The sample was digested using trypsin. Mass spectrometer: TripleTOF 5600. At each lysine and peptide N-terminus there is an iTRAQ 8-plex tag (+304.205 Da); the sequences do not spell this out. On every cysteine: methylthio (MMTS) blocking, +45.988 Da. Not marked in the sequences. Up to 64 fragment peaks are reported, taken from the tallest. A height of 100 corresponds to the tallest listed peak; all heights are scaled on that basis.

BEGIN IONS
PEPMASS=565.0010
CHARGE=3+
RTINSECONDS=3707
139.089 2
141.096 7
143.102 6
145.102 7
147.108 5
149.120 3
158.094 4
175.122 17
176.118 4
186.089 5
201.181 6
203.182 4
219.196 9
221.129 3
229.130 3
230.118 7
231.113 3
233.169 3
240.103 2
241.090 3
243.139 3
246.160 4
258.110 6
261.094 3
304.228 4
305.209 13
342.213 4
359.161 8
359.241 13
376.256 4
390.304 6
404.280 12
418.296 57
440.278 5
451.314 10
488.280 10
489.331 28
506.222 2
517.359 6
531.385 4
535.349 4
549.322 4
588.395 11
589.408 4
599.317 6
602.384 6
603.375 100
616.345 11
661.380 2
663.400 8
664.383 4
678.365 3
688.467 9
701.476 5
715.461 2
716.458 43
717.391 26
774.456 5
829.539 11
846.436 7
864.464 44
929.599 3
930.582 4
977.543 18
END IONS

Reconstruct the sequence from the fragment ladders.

The precursor at m/z 565.0010, charge 3+, has a neutral mass of 1691.981 Da.

For the y series, read from the C-terminus and start from water plus a proton (19.018):
y1 175.122: +156.104 = R
y2 246.160: +71.038 = A
y3 359.241: +113.081 = L/I
y4 488.280: +129.039 = E
y5 616.345: +128.065 = Q
y6 717.391: +101.046 = T
y7 864.464: +147.073 = F
y8 977.543: +113.079 = L/I
Beyond the last y ion, up to the whole peptide (MH+): 715.45 = a gap, not read here

b fragments, read from the N-terminus, starting with one proton (1.007):
b1 418.296: +417.289 = L/I with the terminal +304.21
b2 489.331: +71.035 = A
b3 603.375: +114.044 = N
b4 716.458: +113.083 = L/I
b5 829.539: +113.081 = L/I

The peptide in the match is LANILFTQELAR, at 1691.988 Da by calculation. The masses do not tell L from I, so that choice is not read from the ladders.

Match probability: 0.99
Fragment ions: 603.375 -> b3, 418.296 -> b1, 864.464 -> y7, 716.458 -> b4, 489.331 -> b2, 717.391 -> y6, 977.543 -> y8, 175.122 -> y1, 359.241 -> y3, 616.345 -> y5, 829.539 -> b5, 488.280 -> y4, 688.467 -> a4, 846.436 -> y7-H2O, 599.317 -> y5-NH3, 390.304 -> a1, 258.110 -> int. QE, 186.089 -> int. AN, 246.160 -> y2, 158.094 -> y1-NH3, 342.213 -> y3-NH3, 229.130 -> y2-NH3, 506.222 -> int. FTQE